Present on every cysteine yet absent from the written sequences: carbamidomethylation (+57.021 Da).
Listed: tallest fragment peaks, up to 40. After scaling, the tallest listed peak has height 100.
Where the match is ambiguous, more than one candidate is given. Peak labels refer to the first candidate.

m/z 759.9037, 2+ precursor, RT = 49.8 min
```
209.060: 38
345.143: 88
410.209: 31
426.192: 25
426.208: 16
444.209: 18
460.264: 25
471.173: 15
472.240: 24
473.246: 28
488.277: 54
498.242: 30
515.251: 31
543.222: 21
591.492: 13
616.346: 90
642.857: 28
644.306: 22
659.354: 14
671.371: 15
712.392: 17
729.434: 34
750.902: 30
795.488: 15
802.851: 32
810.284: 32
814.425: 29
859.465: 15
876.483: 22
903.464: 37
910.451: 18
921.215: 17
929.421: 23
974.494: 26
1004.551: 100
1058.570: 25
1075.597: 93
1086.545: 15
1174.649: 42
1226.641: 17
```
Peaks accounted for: {"488.28": "y(4)", "616.35": "y(5) +Q", "729.43": "y(6) +L", "876.48": "y(7) +F", "1004.55": "y(8) +Q", "1075.60": "y(9) +A", "1174.65": "y(10) +V", "345.14": "b(3) +TDQ", "444.21": "b(4) +V", "515.25": "b(5) +A", "903.46": "b(8) +QFL", "712.39": "y(6)-NH3", "859.47": "y(7)-NH3", "1058.57": "y(9)-NH3", "642.86": "y(11)-H2O++", "426.19": "b(4)-H2O", "750.90": "precursor-H2O++"}
Possible peptides:
#1 TDQVAQFLQAIER (prob. 99%)
Chemical formula: C66H107N19O22; Error: +5.9 ppm; Matched intensity: 59%; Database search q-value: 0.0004; Stretches of unproven order: T1-Q3, A10-R13

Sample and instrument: Species of origin: Chlamydomonas reinhardtii. The study asks how mitochondrial complex I, including the ferredoxin bridge and carbonic anhydrase domain, is assembled in Chlamydomonas reinhardtii, focusing on the assembly factor NDUFAF3. Mitochondria from a strain with C-terminally 3xFLAG-tagged NDUFAF3 were used for anti-FLAG immunoprecipitations, compared with wild-type mitochondria. Protein G immunoprecipitations with or without TYKY antibodies were also run, and interacting proteins were identified by mass spectrometry. Sample conditions: material: purified mitochondria; extract: immunoprecipitation eluate. Digest: trypsin. MS/MS acquired on Q Exactive.